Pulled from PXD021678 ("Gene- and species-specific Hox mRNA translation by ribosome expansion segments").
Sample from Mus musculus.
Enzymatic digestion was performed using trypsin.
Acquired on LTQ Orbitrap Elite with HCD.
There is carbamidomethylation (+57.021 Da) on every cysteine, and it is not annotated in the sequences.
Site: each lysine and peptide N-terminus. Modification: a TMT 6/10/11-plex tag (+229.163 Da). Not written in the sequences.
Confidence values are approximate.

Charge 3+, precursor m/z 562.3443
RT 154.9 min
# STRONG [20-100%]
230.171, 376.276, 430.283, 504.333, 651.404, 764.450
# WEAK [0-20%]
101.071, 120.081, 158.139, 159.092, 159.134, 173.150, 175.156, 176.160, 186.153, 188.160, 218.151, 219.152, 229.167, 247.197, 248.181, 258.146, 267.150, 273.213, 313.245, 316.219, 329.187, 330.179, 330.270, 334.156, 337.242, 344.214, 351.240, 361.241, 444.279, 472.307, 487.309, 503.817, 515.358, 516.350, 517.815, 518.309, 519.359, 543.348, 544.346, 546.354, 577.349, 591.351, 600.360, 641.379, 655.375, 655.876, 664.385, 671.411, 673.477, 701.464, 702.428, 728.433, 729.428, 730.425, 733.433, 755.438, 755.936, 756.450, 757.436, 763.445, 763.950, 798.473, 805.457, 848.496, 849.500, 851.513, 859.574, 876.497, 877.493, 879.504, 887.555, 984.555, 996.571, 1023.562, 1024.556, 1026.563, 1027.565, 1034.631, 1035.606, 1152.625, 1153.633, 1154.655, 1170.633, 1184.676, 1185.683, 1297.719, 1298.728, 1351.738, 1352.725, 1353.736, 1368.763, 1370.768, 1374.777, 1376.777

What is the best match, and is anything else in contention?
* NKWFFQK [very strong, 99%]

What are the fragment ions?
376.28 [y1] | 504.33 [y2] | 651.40 [y3] | 798.47 [y4] | 984.56 [y5] | 671.41 [y6^2+] | 344.21 [b1] | 701.46 [b2] | 351.24 [b2^2+] | 887.56 [b3] | 444.28 [b3^2+] | 1034.63 [b4] | 517.82 [b4^2+] | 591.35 [b5^2+] | 655.38 [b6^2+] | 487.31 [y2-NH3] | 316.22 [a1] | 673.48 [a2] | 101.07 [immonium Q] | 120.08 [immonium F] | 159.09 [immonium W] | 230.17 [tag ion] | 655.88 [b6^2+ isotope]

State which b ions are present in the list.
b1, b2, b3, b4, b5 and b6.